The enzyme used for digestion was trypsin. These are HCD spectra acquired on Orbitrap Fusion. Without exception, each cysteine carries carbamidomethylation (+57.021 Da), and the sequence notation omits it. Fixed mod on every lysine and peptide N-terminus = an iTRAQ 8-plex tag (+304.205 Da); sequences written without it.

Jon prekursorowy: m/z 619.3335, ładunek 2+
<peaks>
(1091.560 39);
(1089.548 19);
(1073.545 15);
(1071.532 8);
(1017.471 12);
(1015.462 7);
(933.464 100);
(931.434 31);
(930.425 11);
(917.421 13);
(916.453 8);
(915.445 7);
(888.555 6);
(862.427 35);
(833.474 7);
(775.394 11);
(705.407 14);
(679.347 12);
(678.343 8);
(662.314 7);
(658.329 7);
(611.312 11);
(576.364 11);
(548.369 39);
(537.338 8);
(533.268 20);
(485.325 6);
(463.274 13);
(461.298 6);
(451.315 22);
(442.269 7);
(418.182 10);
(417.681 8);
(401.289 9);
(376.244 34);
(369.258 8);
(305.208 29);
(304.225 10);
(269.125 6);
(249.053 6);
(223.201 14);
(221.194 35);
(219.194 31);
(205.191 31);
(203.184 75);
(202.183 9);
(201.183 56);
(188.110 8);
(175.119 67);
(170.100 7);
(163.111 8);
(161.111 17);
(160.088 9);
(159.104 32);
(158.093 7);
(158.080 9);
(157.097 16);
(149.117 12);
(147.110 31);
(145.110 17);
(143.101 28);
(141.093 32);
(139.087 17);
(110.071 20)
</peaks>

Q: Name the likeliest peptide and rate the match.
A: ASLEQTER
How sure: 99%
Could also be: nothing close

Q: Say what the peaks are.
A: y1 (175.119) | a3 (548.369) | y7 (862.427) | b1 (376.244) | y4 (533.268) | b4 (705.407) | b2 (463.274) | y6 (775.394) | b3 (576.364) | y1-NH3 (158.093) | y5 (662.314) | b5 (833.474)

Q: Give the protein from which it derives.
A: Myosin-4 (MYH4, Q9TV62), residues 1692 to 1699 (shared; other genes: 13).

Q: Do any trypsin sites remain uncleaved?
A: Count: 0.

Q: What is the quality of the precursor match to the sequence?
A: Calc. m/z 619.3381, error -7.5 ppm.